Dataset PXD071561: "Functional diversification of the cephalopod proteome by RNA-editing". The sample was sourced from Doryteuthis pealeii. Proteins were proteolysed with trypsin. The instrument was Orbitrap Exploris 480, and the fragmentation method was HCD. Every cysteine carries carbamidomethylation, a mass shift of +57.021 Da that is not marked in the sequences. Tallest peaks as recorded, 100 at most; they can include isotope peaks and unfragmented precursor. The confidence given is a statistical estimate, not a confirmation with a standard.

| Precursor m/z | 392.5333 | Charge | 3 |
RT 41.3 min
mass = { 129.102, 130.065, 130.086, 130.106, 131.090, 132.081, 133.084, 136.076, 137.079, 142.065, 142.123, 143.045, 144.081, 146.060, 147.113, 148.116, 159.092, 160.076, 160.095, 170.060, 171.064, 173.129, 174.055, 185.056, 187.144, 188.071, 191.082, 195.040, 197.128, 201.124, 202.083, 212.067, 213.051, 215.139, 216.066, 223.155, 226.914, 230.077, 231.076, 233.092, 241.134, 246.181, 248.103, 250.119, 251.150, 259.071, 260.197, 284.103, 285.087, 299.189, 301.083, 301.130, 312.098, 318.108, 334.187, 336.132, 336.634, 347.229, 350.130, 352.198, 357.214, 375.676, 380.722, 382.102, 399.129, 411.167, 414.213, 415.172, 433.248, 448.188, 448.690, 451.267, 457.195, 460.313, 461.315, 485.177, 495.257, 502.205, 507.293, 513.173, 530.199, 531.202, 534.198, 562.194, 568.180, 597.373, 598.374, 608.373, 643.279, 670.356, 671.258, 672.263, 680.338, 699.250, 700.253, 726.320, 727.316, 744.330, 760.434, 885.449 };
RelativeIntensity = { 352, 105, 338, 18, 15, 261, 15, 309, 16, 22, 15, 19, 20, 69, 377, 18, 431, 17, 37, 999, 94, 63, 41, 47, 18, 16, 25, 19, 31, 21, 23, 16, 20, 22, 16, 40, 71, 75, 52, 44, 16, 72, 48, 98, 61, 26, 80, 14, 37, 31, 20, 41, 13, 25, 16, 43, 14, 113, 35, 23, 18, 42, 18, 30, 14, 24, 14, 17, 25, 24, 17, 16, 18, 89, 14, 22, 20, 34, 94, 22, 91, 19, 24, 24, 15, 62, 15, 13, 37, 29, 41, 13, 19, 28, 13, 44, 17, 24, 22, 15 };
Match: WDNYHITVK
ID confidence: firm
Molecular formula: C55H78N14O15 | Calculated mass: 1174.5771 Da | Precursor mass error: +0.8 ppm | Share of listed intensity explained: 44% | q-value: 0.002 | Source protein: Na+/K+ ATPase beta subunit (A4LAB0) | Protein positions: 210-218 | Neutral mass: 1174.578 Da | Specificity: one end was not made by the enzyme | Order taken from the database: D2-N3
Identified fragments: 147.113 is y1, 246.181 is y2, 347.229 is y3, 460.313 is y4, 597.373 is y5, 299.189 is y5++, 760.434 is y6, 380.722 is y6++, 495.257 is y8++, 129.102 is y1-H2O, 130.086 is y1-NH3, 284.103 is b2-H2O, 399.129 is b3-NH3, 562.194 is b4-NH3, 699.250 is b5-NH3, 350.130 is b5-NH3++, 457.195 is b7-NH3++, 334.187 is internal HIT-H2O, 352.198 is internal HIT, 414.213 is internal YHI, 415.172 is internal NYH, 451.267 is internal HITV, 530.199 is internal DNYH, 136.076 is imm Y, 159.092 is imm W, 130.106 is y1-H2O M+1, 131.090 is y1-NH3 M+1, 137.079 is imm Y M+1, 148.116 is y1 M+1, 160.095 is imm W M+1, 461.315 is y4 M+1, 531.202 is internal DNYH M+1, 598.374 is y5 M+1, 700.253 is b5-NH3 M+1